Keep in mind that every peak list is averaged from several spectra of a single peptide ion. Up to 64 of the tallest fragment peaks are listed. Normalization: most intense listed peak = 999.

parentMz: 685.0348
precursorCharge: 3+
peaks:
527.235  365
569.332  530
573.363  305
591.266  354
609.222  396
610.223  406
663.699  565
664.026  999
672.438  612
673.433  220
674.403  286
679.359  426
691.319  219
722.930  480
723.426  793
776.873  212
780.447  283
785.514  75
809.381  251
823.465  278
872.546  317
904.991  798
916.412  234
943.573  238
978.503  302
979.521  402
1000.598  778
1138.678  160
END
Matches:
1. PM(+15.99)YSNPPLHGASIVATILR, 0.99
PTMs: oxidation on M2 | Chemical formula: C92H149N25O26S | Cleavages seen: 12 of 18 | Order not shown by the fragments: S4-N5, P7-L8, A15-R19
Assigned peaks: parent-64^3+ 13C (664.026), y17^2+ (904.991), y14^2+ 13C (723.426), y10 (1000.598), y6 (672.438), parent-64^3+ (663.699), y11^2+ (569.332), y14^2+ (722.930), parent-17^3+ (679.359), b5 (609.222), b9^2+ (527.235), b11^2+ (591.266), y8 (872.546), y5 (573.363), y18^2+ (978.503), y13^2+ (674.403), y16^2+ (823.465), y9 (943.573), b8 (916.412), y6 13C (673.433), b13^2+ (691.319), y7 (785.514)

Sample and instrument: The sample was sourced from Zea mays. For these spectra the fragmentation method was CID.